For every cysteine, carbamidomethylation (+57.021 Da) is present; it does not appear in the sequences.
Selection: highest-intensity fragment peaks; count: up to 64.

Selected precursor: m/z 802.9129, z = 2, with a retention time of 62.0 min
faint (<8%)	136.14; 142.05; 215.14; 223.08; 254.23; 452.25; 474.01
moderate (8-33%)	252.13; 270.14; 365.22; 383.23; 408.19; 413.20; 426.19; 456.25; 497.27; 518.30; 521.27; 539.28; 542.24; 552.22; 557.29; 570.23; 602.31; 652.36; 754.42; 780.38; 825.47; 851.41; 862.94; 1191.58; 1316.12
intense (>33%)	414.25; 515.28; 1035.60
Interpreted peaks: [(414.25, "y4"), (754.42, "y7"), (825.47, "y8"), (1035.60, "y10"), (518.30, "y10++"), (570.23, "b5"), (780.38, "b7"), (851.41, "b8"), (1191.58, "b11"), (552.22, "b5-H2O"), (542.24, "a5")]
Rank 1: (pyro)-QAYSHPLAPKDPAAR (prob. 90%)
Formula: C72H109N21O21 | Monoisotopic mass: 1603.8107 Da | Matched intensity: 51% | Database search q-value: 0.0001 | Precursor neutral mass: 1603.811 Da

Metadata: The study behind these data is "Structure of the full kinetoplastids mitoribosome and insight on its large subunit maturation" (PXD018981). Species in the dataset: Leishmania tarentolae and Trypanosoma cruzi cruzi. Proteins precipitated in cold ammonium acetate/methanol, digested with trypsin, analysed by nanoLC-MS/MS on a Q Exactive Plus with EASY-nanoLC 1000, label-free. Proteolytic enzyme: trypsin.